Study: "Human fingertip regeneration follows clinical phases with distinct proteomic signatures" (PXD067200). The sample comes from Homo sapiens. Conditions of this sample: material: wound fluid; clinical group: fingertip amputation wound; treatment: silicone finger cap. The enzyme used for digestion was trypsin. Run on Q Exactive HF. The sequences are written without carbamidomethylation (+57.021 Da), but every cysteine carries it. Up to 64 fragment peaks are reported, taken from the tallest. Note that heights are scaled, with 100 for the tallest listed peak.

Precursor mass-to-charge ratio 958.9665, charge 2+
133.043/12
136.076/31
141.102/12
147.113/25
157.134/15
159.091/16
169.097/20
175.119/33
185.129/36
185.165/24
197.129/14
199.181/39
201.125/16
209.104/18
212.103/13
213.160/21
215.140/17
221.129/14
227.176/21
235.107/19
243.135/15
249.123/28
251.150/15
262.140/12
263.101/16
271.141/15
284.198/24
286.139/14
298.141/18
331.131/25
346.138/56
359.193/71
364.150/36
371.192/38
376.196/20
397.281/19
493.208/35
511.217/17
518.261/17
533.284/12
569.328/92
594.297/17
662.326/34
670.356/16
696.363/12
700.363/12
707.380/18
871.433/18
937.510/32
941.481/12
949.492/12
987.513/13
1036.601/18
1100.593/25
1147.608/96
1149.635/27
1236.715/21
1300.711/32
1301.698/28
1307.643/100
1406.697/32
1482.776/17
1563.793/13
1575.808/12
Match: DFTFVCPTEIIAFSNR
Assignment confidence: confident, 99%
Other possibilities: none
Formula: C87H129N21O26S
Monoisotopic mass: 1915.9138 Da
Error: +2.4 ppm
Bond coverage: 10 of 15
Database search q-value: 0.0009
Protein's organism: Homo sapiens
Stretches of unproven order: D1-F2, P7-T8, E9-I10, A12-F13, S14-N15
Peaks accounted for: {"133.043": "immonium C(cam)", "175.119": "y_1", "235.107": "a_2", "263.101": "b_2", "346.138": "b_3-H2O", "364.150": "b_3", "376.196": "y_3", "493.208": "b_4-H2O", "511.217": "b_4", "594.297": "y_5", "707.380": "y_6", "949.492": "y_8", "1147.608": "y_10", "1307.643": "y_11", "1406.697": "y_12"}